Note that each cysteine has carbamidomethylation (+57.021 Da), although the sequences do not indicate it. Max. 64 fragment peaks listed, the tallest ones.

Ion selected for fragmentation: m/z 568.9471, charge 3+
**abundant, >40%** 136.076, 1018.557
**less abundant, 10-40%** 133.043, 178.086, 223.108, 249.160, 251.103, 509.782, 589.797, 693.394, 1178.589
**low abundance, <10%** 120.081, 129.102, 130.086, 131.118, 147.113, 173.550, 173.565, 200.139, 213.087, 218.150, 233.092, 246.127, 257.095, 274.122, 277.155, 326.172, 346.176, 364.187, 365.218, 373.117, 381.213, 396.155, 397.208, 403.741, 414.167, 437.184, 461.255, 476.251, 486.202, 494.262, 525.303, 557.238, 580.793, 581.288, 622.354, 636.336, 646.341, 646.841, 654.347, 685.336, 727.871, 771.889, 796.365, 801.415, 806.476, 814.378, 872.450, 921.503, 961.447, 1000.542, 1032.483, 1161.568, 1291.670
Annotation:
| m/z | ion |
|---|---|
| 120.081 | immonium F |
| 129.102 | y1-H2O |
| 130.086 | y1-NH3 |
| 133.043 | immonium C(cam) |
| 136.076 | immonium Y |
| 147.113 | y1 |
| 200.139 | y2-H2O |
| 213.087 | int PD |
| 218.150 | y2 |
| 223.108 | a2 |
| 233.092 | b2-H2O |
| 246.127 | int IC-CO |
| 249.160 | int YI-CO |
| 251.103 | b2 |
| 274.122 | int IC |
| 277.155 | int YI |
| 326.172 | int PDI |
| 346.176 | int SYI-H2O |
| 364.187 | int SYI |
| 365.218 | y3 |
| 373.117 | int CPD |
| 396.155 | b3-H2O |
| 397.208 | int PDIA |
| 403.741 | y7 2+ |
| 414.167 | b3 |
| 437.184 | int YIC |
| 461.255 | y8 2+ |
| 476.251 | y4-H2O |
| 486.202 | int ICPD |
| 494.262 | y4 |
| 509.782 | y9 2+ |
| 525.303 | int PDIAK |
| 580.793 | y10-H2O 2+ |
| 581.288 | y10-NH3 2+ |
| 589.797 | y10 2+ |
| 622.354 | y5 |
| 646.341 | y11 2+ |
| 646.841 | y11 2+ iso1 |
| 654.347 | int PDIAKE |
| 693.394 | y6 |
| 727.871 | y12 2+ |
| 806.476 | y7 |
| 921.503 | y8 |
| 1000.542 | y9-H2O |
| 1018.557 | y9 |
| 1161.568 | y10-NH3 |
| 1178.589 | y10 |
| 1291.670 | y11 |
Candidates: {"YSYICPDIAKEFAK": "very high"}
Elemental formula: C79H117N17O23S; Theoretical neutral mass: 1703.8229 Da; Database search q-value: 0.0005; Order not fixed by the main ion series: Y1-S2

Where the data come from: Proteins were subjected to digestion with trypsin. The mass spectrometer used for acquisition was Orbitrap Fusion.